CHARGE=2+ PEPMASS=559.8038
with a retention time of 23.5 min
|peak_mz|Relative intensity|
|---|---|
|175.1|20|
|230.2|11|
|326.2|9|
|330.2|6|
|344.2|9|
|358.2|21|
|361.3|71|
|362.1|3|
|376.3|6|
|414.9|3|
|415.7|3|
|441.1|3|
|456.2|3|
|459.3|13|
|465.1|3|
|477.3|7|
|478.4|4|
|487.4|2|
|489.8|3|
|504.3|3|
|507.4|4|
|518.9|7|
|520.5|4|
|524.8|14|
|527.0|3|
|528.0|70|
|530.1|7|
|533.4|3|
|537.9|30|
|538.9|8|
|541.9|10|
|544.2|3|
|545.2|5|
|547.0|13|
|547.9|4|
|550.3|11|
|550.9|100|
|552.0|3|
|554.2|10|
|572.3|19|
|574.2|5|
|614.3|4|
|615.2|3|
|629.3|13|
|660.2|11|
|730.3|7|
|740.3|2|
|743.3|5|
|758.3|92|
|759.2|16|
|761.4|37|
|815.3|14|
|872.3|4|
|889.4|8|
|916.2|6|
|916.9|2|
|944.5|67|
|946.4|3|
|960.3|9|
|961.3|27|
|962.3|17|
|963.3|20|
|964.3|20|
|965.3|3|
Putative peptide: (tmt)-QTLGEGER
ID confidence: secure
Elemental formula: C43[13C]4H80N13[15N]O17
Precursor mass error: +0.0 ppm
Intensity explained: 60%
Backbone bonds with an ion: 7 of 7
From protein: SLIT-ROBO Rho GTPase-activating protein 3 (Srgap3, Q812A2)
Measured neutral mass: 1117.593 Da
Residues whose order the peaks leave open: none
Fragment assignments: 175.1: y1 +R, 361.3: y3 +GE, 547.0: y5 +GE, 660.2: y6 +L, 761.4: y7 +T, 358.2: b1 +(tmt)-Q, 459.3: b2 +T, 572.3: b3 +L, 629.3: b4 +G, 758.3: b5 +E, 815.3: b6 +G, 944.5: b7 +E, 344.2: y3-NH3, 530.1: y5-NH3, 743.3: y7-H2O, 554.2: b3-H2O, 740.3: b5-H2O, 330.2: a1, 550.9: parent-H2O++, 362.1: y3 isotope, 547.9: y5 isotope, 759.2: b5 isotope

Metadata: The sample was prepared from Mus musculus. Protease: trypsin. The spectra were recorded with CID fragmentation. Fragments were measured at unit resolution, so match them within 0.5 m/z.